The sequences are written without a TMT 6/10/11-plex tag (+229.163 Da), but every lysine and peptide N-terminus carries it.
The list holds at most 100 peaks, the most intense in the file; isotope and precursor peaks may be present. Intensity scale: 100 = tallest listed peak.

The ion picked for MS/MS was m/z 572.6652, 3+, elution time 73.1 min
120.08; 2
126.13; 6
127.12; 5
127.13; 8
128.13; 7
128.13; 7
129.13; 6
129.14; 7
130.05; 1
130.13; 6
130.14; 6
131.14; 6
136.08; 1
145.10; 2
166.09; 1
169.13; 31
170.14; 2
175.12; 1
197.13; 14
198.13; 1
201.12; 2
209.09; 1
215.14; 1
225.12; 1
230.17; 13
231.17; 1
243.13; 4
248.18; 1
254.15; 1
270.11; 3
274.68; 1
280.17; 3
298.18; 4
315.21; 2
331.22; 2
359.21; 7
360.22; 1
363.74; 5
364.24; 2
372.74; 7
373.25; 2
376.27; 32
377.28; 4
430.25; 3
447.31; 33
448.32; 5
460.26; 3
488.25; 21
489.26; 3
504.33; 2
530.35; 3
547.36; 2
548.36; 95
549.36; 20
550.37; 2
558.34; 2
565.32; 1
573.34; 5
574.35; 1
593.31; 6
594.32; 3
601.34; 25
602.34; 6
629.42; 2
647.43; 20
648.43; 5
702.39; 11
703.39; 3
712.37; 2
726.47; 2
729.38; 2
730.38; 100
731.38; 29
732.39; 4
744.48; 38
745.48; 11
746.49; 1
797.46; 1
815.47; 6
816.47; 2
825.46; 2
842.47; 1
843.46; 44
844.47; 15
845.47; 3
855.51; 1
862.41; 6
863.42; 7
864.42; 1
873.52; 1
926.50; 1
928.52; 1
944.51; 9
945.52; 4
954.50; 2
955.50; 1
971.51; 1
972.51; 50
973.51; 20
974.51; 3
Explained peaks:
126.13: reporter
127.12: reporter
127.13: reporter
128.13: reporter
128.13: reporter
129.13: reporter
129.14: reporter
130.13: reporter
130.14: reporter
131.14: reporter
169.13: internal PV-CO
170.14: internal PV-CO 13C
197.13: internal PV
198.13: internal PV 13C
201.12: internal VT
215.14: internal EL-CO
225.12: internal EL-H2O
230.17: cleaved tag
231.17: cleaved tag 13C
243.13: internal EL
274.68: y3++
280.17: internal PVT-H2O
298.18: internal PVT
315.21: y4-H2O++
331.22: a1
359.21: b1
360.22: b1 13C
363.74: y5-H2O++
364.24: y5-H2O++ 13C
372.74: y5++
373.25: y5++ 13C
376.27: y1
377.28: y1 13C
447.31: y2
448.32: y2 13C
460.26: a2
488.25: b2
489.26: b2 13C
530.35: y3-H2O
548.36: y3
549.36: y3 13C
550.37: y3 13C2
601.34: b3
602.34: b3 13C
629.42: y4-H2O
647.43: y4
648.43: y4 13C
702.39: a4
703.39: a4 13C
712.37: b4-H2O
726.47: y5-H2O
730.38: b4
731.38: b4 13C
732.39: b4 13C2
744.48: y5
745.48: y5 13C
746.49: y5 13C2
815.47: a5
816.47: a5 13C
825.46: b5-H2O
843.46: b5
844.47: b5 13C
845.47: b5 13C2
855.51: y6-H2O
873.52: y6
944.51: a6
945.52: a6 13C
954.50: b6-H2O
955.50: b6-H2O 13C
972.51: b6
973.51: b6 13C
974.51: b6 13C2
Candidate: EELELEPVTAK (confidence 0.99)
Backbone bonds with an ion: 10 of 10
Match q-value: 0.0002
Protein: Homeotic protein female sterile (fs(1)h, P13709)
Residues: 143-153
Residues whose order the peaks leave open: none

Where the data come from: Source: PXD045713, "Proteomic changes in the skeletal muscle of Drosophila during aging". The sample comes from Drosophila melanogaster. Experimental condition: run type: fraction series; strain: w1118; material: thorax (skeletal muscle), male; mixed conditions: age 1 week and 8 weeks; fraction: 1. Digestion: trypsin. Measured on Orbitrap Fusion (HCD).